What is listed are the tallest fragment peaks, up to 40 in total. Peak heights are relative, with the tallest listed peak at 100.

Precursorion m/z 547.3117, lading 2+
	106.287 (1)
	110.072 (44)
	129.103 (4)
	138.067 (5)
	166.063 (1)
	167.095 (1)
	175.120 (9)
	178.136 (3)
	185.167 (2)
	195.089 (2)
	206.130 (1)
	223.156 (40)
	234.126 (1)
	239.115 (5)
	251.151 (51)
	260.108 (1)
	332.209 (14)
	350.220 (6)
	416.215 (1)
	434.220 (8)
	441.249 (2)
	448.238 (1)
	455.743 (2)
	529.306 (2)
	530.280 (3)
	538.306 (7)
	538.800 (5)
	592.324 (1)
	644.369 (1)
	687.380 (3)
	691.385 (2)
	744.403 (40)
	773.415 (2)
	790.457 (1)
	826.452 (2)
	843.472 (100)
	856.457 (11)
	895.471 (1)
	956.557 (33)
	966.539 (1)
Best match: HLVGGQVVER
Confidence in the match: confident
Modifications: none
Precursor mass error: +4.4 ppm
Bond coverage: 8 of 9
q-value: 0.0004
Source protein: NADH-quinone oxidoreductase subunit F (SAMN02745219_03254, A0A1M6LVU7)
Residues the ladder does not order: G5-Q6
Labelled peaks: {"110.072": "imm(H)", "175.120": "y1", "223.156": "a2", "251.151": "b2", "332.209": "b3-H2O", "350.220": "b3", "538.306": "parent-H2O 2+", "538.800": "parent-NH3 2+", "592.324": "b6", "687.380": "y6", "691.385": "b7", "744.403": "y7", "790.457": "b8", "826.452": "y8-NH3", "843.472": "y8", "956.557": "y9"}

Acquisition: The biological material was derived from Desulfofundulus sp. TPOSR. Proteins were proteolysed with trypsin. Acquisition: HCD on Orbitrap Exploris 480.